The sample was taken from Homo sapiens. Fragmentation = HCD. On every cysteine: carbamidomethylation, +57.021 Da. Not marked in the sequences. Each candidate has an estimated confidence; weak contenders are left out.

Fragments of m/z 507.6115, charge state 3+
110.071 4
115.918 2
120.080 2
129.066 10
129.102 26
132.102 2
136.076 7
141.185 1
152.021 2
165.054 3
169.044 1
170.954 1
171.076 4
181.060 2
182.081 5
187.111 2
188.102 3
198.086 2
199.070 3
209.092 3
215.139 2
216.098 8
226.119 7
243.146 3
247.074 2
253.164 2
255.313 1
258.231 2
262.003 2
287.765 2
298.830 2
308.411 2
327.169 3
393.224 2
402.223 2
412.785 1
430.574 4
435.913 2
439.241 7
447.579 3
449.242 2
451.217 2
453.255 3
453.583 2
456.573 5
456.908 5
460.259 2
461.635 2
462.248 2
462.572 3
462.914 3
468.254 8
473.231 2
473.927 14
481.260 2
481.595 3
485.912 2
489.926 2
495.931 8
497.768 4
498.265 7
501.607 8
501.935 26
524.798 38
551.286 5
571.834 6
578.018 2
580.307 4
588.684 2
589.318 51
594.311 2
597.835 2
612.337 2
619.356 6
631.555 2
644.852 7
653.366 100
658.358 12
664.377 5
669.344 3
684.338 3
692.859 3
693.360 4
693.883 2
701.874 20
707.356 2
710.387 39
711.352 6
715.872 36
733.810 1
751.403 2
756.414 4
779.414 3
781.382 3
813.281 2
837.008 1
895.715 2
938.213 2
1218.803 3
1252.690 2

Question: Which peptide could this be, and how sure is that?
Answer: TNKEIRDINRVY, 0.99

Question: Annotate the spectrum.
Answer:
- 182.081: y1
- 664.377: y5
- 468.254: y7++
- 524.798: y8++
- 589.318: y9++
- 653.366: y10++
- 435.913: y10+++
- 710.387: y11++
- 473.927: y11+++
- 216.098: b2
- 473.231: b4
- 644.852: y10-NH3++
- 701.874: y11-NH3++
- 198.086: b2-H2O
- 199.070: b2-NH3
- 327.169: b3-NH3
- 188.102: a2
- 501.607: precursor-H2O+++
- 501.935: precursor-NH3+++
- 243.146: int(NK)
- 136.076: immonium Y